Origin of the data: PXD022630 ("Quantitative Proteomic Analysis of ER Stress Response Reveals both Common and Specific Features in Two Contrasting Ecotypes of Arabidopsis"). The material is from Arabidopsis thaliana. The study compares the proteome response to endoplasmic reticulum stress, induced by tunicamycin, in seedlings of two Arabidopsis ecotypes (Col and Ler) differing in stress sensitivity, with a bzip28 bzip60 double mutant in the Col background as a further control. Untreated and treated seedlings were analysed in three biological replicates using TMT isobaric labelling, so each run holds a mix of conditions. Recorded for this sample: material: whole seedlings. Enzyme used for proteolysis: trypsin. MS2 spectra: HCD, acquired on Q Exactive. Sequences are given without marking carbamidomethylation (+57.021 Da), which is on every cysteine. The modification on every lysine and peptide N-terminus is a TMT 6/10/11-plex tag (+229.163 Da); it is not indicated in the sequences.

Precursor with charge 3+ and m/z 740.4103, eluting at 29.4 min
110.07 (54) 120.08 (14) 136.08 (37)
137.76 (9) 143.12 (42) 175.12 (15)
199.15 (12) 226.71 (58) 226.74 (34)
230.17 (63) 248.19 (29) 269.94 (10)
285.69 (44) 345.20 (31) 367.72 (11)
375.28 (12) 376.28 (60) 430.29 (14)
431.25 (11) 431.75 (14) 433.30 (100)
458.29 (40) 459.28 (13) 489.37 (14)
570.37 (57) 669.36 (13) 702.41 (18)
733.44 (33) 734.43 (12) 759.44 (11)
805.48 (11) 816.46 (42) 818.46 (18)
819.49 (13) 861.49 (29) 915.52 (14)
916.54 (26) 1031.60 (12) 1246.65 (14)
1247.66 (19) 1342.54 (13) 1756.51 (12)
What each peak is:
| m/z | ion |
|---|---|
| 110.07 | immonium H |
| 120.08 | immonium F |
| 136.08 | immonium Y |
| 230.17 | tag ion |
| 285.69 | y3 2+ |
| 345.20 | b1 |
| 376.28 | y1 |
| 430.29 | a2 |
| 431.25 | y6 2+ |
| 433.30 | y2 |
| 458.29 | b2 |
| 459.28 | b2 M+1 |
| 570.37 | y3 |
| 702.41 | b4 |
| 733.44 | y4 |
| 734.43 | y4 M+1 |
| 759.44 | b5 |
| 816.46 | b6 |
| 861.49 | y6 |
| 915.52 | b7 |
| 1031.60 | y8 |
| 1247.66 | y10 |
What it could be:
* DLPFGGVGESGIGAYHGK (low, 50%)
* DLPFGGVGESGLGAYHGK (low, 50%)